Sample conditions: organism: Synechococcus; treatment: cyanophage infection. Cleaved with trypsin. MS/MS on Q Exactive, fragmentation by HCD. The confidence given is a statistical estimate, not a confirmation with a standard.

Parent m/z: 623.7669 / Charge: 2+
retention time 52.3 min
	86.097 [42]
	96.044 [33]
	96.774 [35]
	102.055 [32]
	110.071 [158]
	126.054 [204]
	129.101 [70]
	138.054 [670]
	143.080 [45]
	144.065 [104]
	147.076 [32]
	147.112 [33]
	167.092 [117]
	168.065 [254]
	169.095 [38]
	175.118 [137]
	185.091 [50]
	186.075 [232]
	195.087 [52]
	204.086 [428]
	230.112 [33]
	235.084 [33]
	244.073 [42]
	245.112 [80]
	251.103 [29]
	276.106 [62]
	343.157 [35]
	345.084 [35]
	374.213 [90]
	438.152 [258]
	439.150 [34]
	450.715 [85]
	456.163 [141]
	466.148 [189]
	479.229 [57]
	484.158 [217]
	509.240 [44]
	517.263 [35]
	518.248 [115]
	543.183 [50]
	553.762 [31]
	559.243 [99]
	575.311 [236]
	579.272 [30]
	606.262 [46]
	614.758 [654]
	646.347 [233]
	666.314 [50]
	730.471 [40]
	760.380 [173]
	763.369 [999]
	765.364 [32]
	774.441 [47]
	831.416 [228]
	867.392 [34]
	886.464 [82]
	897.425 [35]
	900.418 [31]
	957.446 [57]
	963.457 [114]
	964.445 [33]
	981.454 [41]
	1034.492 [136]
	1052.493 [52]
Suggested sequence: EC[Carbamidomethyl]GHPYEAGAR
ID confidence: 99%
Mods: carbamidomethylation on C2
Formula: C51H75N17O18S
Calculated mass: 1245.5197 Da
Error: -0.3 ppm
Explained intensity: 38%
Cleavages seen: 7 of 10
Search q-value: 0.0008
Neutral mass: 1245.519 Da
Order not fixed by the main ion series: Y6-E7, A8-A10
Peak assignments:
ion	m/z
y1 +R	175.12
y4 +AGA	374.21
y6 +YE	666.31
y7 +P	763.37
y8 +H	900.42
y8++	450.72
y9 +G	957.45
y9++	479.23
y10++ +C[Carbamidomethyl]	559.24
b4	484.16
b4-H2O	466.15
a1	102.06
a4	456.16
p-H2O++	614.76
imm H	110.07